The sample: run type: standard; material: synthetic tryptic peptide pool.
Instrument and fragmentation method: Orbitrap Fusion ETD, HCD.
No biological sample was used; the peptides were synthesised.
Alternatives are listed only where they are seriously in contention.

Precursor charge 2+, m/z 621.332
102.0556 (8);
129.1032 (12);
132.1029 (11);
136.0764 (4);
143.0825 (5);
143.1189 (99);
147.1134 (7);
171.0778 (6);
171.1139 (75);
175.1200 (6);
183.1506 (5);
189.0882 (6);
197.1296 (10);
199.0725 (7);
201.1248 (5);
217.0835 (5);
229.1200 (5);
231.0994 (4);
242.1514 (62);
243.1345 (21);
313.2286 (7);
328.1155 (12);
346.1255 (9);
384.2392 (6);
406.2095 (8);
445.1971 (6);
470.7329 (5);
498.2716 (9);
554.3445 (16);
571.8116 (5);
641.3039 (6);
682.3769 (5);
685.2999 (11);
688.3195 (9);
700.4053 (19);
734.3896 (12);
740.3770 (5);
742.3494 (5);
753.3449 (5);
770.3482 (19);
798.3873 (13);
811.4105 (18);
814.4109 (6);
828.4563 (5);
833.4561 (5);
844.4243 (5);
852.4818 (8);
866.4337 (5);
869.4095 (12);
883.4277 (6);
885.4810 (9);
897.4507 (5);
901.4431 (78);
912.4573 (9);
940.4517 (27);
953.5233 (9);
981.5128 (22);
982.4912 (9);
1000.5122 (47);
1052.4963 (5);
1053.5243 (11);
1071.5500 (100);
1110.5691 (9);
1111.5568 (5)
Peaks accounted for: 102.06 (imm E); 132.10 (y1); 143.12 (a2); 171.11 (b2); 242.15 (b3); 243.13 (y2-H2O); 384.24 (int AVGR); 554.34 (b6); 688.32 (y6); 844.42 (y7); 852.48 (b9); 883.43 (y8-H2O); 901.44 (y8); 953.52 (a10); 981.51 (b10); 1000.51 (y9); 1071.55 (y10); 1110.57 (b11); 1111.56 (b11 13C)
Best candidate: AVAVGRPSNEEL (0.99)
Modified residues: none
Molecular formula: C52H88N16O19
Theoretical neutral mass: 1240.6412 Da
Intensity explained: 61%
Bonds covered: 8 of 11
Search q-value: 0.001
Residues the ladder does not order: A1-V2, P7-N9